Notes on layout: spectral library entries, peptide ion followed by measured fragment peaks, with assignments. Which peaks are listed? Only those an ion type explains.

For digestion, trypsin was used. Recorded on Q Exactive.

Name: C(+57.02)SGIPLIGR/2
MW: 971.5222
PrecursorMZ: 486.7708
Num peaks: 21
112.088 52 imm. R-NH3
133.044 129 a1
175.120 269 y1
215.115 28 y2-NH3
220.076 115 a2
230.060 43 b2-H2O
232.142 42 y2
240.135 47 SGI-H2O internal
248.071 163 b2
258.145 56 SGI internal
278.185 21 y5^2
287.082 207 b3-H2O
305.092 456 b3
324.228 30 IPL internal
328.198 59 y3-NH3
345.224 63 y3
458.311 22 y4
538.338 50 y5-NH3
555.363 999 y5
725.468 214 y7
812.501 100 y8
ID confidence: 0.99

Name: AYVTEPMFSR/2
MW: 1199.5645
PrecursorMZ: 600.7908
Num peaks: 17
120.081 70 imm. F
136.076 868 imm. Y
158.092 131 y1-NH3
175.120 199 y1
207.113 876 a2
235.108 511 b2
245.125 90 y2-NH3
319.161 51 y5^2
392.197 41 y3-NH3
409.219 42 y3
540.263 52 y4
620.285 130 y5-NH3
637.317 999 y5
748.349 54 y6-H2O
766.360 72 y6
867.408 556 y7
966.479 305 y8
ID confidence: 0.99

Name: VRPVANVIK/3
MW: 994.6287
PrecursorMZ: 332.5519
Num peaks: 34
112.088 49 imm. R-NH3
129.103 239 y1-H2O
130.087 254 y1-NH3
147.113 359 y1
158.092 19 AN-CO internal
169.134 194 PV-CO internal
186.088 146 AN internal
186.124 200 NV-CO internal
197.129 102 PV internal
214.119 140 NV internal
239.151 618 b2-NH3
242.186 31 y2-H2O
254.163 20 RP internal
256.177 248 b2
260.198 208 y2
268.166 18 PVA internal
285.157 74 VAN internal
325.236 198 a3
335.221 21 b3-H2O
336.204 15 b3-NH3
359.266 41 y3
382.211 24 PVAN internal
424.306 999 a4
452.300 405 b4
456.283 56 y4-NH3
473.308 67 y4
495.340 142 a5
523.337 114 b5
527.320 35 y5-NH3
544.349 36 y5
609.384 63 a6
620.354 26 b6-NH3
637.380 122 b6
879.543 14 y8-NH3
ID confidence: 0.99

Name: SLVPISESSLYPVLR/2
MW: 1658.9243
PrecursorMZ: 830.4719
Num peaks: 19
102.055 33 imm. E
136.076 138 imm. Y
173.129 372 a2
175.120 77 y1
183.113 25 b2-H2O
183.149 472 PI-CO internal
197.129 41 VP internal
201.124 515 b2
211.145 176 PI internal
298.176 59 PIS internal
467.298 35 y4-NH3
484.324 185 y4
647.385 155 y5
760.464 60 y6
847.500 164 y7
934.523 254 y8
1063.573 73 y9
1150.611 974 y10
1360.742 999 y12
ID confidence: 0.99

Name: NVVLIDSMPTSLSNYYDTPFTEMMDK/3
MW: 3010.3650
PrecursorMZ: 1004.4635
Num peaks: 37
104.053 71 imm. M
129.102 28 y1-H2O
130.086 26 y1-NH3
136.076 369 imm. Y
147.113 87 y1
171.112 29 PT-CO internal
181.097 56 PT-H2O internal
185.165 37 VL-CO internal
186.124 937 a2
199.108 58 PT internal
202.082 59 SN internal
213.161 62 VL internal
214.119 999 b2
217.134 52 PF-CO internal
245.128 40 PF internal
262.139 135 y2
268.129 89 PTS-H2O internal
279.099 25 YD internal
285.193 27 a3
286.139 44 PTS internal
296.160 44 b3-NH3
298.140 28 IDS-H2O internal
313.187 875 b3
316.149 33 IDS internal
328.165 42 TPF-H2O internal
346.176 41 TPF internal
362.134 47 TEM internal
393.180 125 y3
426.270 318 b4
475.219 93 PFTE internal
524.220 183 y4
600.297 51 PTSLSN internal
606.255 70 PFTEM internal
653.261 50 y5
754.309 205 y6
998.425 808 y8
1099.480 171 y9
ID confidence: 0.99